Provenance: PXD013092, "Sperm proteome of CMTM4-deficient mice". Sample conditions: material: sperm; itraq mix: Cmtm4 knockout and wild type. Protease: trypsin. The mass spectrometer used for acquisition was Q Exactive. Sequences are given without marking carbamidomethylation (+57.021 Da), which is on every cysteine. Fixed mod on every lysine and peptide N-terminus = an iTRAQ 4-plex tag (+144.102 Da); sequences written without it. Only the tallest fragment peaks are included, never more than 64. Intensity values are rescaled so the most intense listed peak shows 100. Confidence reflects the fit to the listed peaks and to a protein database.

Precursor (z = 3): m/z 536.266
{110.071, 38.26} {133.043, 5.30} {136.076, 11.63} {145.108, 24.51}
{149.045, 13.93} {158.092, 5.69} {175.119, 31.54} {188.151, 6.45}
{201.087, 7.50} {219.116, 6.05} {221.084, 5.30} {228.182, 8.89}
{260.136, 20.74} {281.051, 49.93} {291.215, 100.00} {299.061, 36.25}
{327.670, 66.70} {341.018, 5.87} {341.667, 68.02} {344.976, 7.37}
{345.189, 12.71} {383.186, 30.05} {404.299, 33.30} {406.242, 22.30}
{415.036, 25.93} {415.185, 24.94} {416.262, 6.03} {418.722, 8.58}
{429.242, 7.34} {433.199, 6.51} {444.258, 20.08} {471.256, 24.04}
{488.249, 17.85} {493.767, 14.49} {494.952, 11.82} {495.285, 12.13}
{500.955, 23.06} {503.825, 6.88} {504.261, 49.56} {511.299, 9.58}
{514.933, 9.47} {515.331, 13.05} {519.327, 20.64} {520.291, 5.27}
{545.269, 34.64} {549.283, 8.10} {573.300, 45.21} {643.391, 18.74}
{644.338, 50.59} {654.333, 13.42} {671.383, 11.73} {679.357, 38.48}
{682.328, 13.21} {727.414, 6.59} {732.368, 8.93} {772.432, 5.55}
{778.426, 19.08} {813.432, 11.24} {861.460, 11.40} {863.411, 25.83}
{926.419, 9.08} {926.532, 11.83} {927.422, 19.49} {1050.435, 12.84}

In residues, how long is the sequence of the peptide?
The peptide has 11 residues.

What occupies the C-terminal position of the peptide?
Lysine, i.e. K.

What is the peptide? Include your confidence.
DIDGHM(+15.99)VCLDK (almost certain, 99%)

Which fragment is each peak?
291.215 -> y1, 406.242 -> y2, 519.327 -> y3, 679.357 -> y4, 778.426 -> y5, 260.136 -> b1, 488.249 -> b3, 545.269 -> b4, 682.328 -> b5, 341.667 -> b5++, 415.185 -> b6++, 861.460 -> y6-CH4SO, 654.333 -> a5, 514.933 -> parent-CH4SO+++, 110.071 -> H immonium, 133.043 -> C(cam) immonium, 145.108 -> tag ion